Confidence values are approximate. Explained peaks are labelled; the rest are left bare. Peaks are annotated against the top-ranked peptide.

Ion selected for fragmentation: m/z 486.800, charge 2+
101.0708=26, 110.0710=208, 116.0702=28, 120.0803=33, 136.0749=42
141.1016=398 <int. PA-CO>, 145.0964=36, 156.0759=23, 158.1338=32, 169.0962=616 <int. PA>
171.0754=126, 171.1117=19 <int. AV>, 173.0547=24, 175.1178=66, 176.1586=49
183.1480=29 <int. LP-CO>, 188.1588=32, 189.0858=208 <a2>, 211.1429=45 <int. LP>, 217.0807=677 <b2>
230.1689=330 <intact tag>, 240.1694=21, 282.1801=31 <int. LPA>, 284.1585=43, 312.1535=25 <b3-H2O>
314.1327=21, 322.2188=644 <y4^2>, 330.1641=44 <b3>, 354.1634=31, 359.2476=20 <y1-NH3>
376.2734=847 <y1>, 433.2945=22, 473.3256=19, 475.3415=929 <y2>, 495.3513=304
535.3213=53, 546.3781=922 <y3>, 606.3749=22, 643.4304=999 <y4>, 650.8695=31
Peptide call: TDLPAVK[TMT6plex] (confidence 98%)
Molecular formula: C41[13C]4H78N9[15N]O13
Monoisotopic mass: 971.5854 Da
Explained intensity: 84%
Cleavages seen: 5 of 6
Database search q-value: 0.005
Protein match: Laminin subunit beta-1 (NEMVEDRAFT_v1g187372, A7S9X8)
Location: 1625-1631
Measured neutral mass: 971.585 Da

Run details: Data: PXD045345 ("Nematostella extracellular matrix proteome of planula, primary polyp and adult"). The sample is from Nematostella vectensis. Conditions of this sample: material: decellularized mesoglea (extracellular matrix). Peptides were produced with trypsin as the protease. Recorded on Q Exactive.